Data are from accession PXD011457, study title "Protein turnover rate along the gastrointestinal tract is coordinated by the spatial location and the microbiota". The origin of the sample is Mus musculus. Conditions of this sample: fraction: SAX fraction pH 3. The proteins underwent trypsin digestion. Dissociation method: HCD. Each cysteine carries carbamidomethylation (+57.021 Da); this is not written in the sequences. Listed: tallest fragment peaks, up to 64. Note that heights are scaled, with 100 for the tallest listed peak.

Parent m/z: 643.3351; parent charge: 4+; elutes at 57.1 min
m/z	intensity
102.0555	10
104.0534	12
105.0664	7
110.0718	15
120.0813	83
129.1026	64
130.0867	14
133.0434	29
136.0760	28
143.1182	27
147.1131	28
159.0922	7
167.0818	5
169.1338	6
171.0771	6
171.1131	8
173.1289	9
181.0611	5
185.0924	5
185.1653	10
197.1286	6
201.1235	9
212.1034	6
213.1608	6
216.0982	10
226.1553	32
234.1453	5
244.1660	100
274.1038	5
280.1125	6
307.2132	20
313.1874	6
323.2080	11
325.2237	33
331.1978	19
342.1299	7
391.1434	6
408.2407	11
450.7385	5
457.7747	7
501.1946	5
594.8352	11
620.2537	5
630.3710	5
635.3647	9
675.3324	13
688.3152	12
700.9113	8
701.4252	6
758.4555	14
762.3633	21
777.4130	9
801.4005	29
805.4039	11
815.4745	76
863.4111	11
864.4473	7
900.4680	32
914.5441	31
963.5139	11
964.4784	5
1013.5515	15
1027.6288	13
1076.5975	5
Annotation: y1+ (147.1131), y2+ (244.1660), y7+ (675.3324), y8+ (762.3633), y9+ (863.4111), b2+ (226.1553), b3+ (325.2237), b11++ (594.8352), b13++ (700.9113), y1-H2O+ (129.1026), y1-NH3+ (130.0867), b2-NH3++ (105.0664), b3-H2O+ (307.2132), b12-H2O++ (635.3647), internal-TGD (274.1038), internal-PPK (323.2080), internal-PED (342.1299), imm E (102.0555), imm F (120.0813), imm C(cam) (133.0434)
Proposed peptide: KPVPPKPEDLSVICFTSGTTGDPK, very likely, 90%
Formula: C114H184N28O37S; Calculated monoisotopic mass: 2569.3098 Da; Backbone bonds with an ion: 9 of 23; Protein match: Long-chain-fatty-acid--CoA ligase 5 (Acsl5, Q8JZR0); Observed mass: 2569.311 Da
Likely co-fragmented peptide: KSDIDEIVLVGGSTRIPK, charge 3, m/z 643.03; its peaks: b6+ (688.3152), y7+ (758.4555), b7+ (801.4005), y8+ (815.4745), b8+ (900.4680), y9+ (914.5441), b9+ (1013.5515), y10+ (1027.6288)